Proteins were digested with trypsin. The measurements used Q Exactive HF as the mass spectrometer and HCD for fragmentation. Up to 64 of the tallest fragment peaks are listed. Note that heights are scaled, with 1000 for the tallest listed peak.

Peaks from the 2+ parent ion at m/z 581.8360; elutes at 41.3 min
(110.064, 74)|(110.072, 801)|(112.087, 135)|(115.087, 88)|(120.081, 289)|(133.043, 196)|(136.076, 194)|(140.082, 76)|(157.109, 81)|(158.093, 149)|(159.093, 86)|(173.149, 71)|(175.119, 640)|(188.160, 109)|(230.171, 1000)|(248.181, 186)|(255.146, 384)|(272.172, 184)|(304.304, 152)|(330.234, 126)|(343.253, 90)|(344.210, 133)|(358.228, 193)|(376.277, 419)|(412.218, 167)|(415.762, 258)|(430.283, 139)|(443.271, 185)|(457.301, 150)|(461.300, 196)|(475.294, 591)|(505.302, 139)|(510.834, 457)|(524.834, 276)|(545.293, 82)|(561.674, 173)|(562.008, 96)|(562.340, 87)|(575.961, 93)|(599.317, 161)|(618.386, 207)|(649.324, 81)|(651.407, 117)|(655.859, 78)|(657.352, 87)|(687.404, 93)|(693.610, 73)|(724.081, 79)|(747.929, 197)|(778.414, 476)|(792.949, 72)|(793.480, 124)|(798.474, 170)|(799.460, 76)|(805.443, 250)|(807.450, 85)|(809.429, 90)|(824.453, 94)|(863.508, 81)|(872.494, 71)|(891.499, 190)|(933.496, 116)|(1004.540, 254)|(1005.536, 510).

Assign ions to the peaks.
y1	175.119
y2	272.172
y4	545.293
y6	805.443
b1	358.228
b2	505.302
b3	618.386
b4	778.414
b5	891.499
y1-H2O	157.109
y1-NH3	158.093
y2-NH3	255.146
a1	330.234
a5	863.508
imm R-NH3	112.087
imm F	120.081
imm C(cam)	133.043
intact tag	230.171

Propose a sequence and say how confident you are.
  [+229.1629]-QFLC[+57.0215]IPR (prob. 0.99)

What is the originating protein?
Large subunit GTPase 1 homolog (Lsg1, Q5BJT6), residues 109 to 115.

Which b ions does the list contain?
b1, b2, b3, b4 and b5.

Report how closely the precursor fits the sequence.
A theoretical m/z of 581.8338 puts the error at +3.7 ppm.

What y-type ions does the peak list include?
y1, y2, y4 and y6.